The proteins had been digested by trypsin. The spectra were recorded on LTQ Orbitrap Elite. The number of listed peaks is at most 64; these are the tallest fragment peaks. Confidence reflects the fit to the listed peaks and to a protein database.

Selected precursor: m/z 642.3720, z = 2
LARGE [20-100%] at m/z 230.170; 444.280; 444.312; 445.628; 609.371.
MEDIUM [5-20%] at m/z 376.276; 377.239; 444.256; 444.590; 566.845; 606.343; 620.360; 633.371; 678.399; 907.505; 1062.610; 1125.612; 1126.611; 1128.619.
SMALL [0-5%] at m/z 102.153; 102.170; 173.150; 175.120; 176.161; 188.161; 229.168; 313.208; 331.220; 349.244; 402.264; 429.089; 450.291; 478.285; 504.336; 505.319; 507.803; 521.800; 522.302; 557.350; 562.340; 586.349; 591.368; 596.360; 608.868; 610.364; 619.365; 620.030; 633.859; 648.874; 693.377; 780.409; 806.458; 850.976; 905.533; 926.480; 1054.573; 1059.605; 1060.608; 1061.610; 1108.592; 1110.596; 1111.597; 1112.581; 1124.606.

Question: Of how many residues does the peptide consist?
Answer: Peptide length = 7 residues.

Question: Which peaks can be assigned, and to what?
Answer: 376.276 y1, 504.336 y2, 591.368 y3, 678.399 y4, 806.458 y5, 907.505 y6, 377.239 b1, 478.285 b2, 606.343 b3, 693.377 b4, 780.409 b5, 349.244 a1, 450.291 a2, 633.371 p-H2O++, 633.859 p-NH3++, 230.170 whole tag

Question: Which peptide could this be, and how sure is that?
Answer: [TMT6plex]-FTQSSQK[TMT6plex]
Certainty: 99%
Lower-ranked matches: -

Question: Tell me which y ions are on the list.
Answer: y1, y2, y3, y4, y5 and y6.

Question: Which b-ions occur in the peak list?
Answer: b1, b2, b3, b4 and b5.

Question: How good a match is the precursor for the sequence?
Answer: The calculated m/z equals 642.3716; accordingly, the error equals +0.6 ppm.

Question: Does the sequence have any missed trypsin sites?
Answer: No missed sites.